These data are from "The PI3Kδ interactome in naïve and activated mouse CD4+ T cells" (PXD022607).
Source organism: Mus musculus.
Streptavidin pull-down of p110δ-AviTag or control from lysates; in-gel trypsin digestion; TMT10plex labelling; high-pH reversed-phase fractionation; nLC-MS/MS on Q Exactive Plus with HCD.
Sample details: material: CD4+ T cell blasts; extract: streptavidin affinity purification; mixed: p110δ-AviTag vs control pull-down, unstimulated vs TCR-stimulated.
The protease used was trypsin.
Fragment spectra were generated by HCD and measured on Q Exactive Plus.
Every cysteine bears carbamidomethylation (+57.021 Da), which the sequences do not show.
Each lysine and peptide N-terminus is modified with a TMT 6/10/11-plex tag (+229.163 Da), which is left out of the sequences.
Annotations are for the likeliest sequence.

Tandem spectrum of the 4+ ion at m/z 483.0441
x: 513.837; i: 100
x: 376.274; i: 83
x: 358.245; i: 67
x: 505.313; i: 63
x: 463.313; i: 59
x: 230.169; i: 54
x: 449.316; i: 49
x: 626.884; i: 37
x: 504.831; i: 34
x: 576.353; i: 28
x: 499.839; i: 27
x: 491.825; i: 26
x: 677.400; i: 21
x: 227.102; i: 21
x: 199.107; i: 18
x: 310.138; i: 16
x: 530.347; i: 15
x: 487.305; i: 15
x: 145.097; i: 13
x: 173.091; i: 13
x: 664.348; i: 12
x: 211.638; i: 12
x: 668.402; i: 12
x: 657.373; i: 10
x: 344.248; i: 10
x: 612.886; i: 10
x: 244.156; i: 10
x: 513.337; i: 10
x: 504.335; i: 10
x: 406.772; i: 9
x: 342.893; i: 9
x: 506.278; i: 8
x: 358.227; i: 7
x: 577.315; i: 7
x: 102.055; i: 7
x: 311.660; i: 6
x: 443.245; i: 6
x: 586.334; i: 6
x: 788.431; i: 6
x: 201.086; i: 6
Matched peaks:
ion	m/z
y1 +K	376.274
y2 +E	505.313
y3 +A	576.353
y4 +T	677.400
b1 +Q	358.227
b2²⁺ +K	358.245
b3²⁺ +P	406.772
b4²⁺ +I	463.313
b5²⁺ +T	513.837
b7²⁺ +PE	626.884
y2-H2O	487.305
y2-H2O²⁺	244.156
y5-H2O	788.431
y6-H2O²⁺	443.245
b5-H2O²⁺	504.831
b8-H2O²⁺	668.402
int(TA-CO)	145.097
int(TA)	173.091
int(TP)	199.107
int(AE)	201.086
int(PE)	227.102
E immonium	102.055
whole tag	230.169
Call: QKPITPETAEK
ID confidence: 99%
Next best: none in contention
Modified residues: only the fixed ones | Calculated mass: 1928.1551 Da | Precursor error: -4.0 ppm | Explained intensity: 74% | From protein: Cell division control protein 42 homolog (Cdc42, P60766) | Protein positions: 134-144 | Protein's organism: Mus musculus | Precursor neutral mass: 1928.147 Da | Order taken from the database: P6-E7